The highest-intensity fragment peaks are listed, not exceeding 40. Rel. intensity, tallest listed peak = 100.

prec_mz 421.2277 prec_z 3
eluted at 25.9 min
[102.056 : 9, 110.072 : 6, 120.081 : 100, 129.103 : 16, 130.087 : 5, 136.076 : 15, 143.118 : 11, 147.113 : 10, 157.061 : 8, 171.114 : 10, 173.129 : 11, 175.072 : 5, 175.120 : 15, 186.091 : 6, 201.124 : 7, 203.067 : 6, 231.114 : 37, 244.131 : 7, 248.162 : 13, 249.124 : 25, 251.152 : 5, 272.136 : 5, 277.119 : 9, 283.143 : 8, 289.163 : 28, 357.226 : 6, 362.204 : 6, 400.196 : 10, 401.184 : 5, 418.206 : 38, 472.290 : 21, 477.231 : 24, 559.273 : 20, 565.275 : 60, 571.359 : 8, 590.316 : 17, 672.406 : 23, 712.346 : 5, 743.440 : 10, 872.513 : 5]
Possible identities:
- KDSIDIIDNTK (confidence 99%)
Modified residues: none; Chemical formula: C53H92N14O21; Share of listed intensity explained: 19%; Bond coverage: 7 of 10; Protein: Ubiquinone biosynthesis monooxygenase COQ6, mitochondrial (COQ6, P53318); Location: 156-166; Protein's organism: Saccharomyces cerevisiae; Observed mass: 1260.661 Da; Order not shown by the fragments: K1-D2, S3-D5
Marked peaks: 477.231 -> y4; 559.273 -> b5; 590.316 -> y5; 129.103 -> y1-H2O; 248.162 -> y2; 147.113 -> y1; 244.131 -> b2; 362.204 -> y3; 130.087 -> y1-NH3

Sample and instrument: The material is from Saccharomyces cerevisiae. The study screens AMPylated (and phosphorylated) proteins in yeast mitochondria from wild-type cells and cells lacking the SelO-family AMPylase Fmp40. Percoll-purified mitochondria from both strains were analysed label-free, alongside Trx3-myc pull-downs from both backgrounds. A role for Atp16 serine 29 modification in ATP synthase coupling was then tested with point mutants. Sample conditions: material: mitochondria; genotype: wild type; method: Orbitrap Exploris 480, DDA positive mode. Digestion was done with trypsin. Fragmentation | HCD.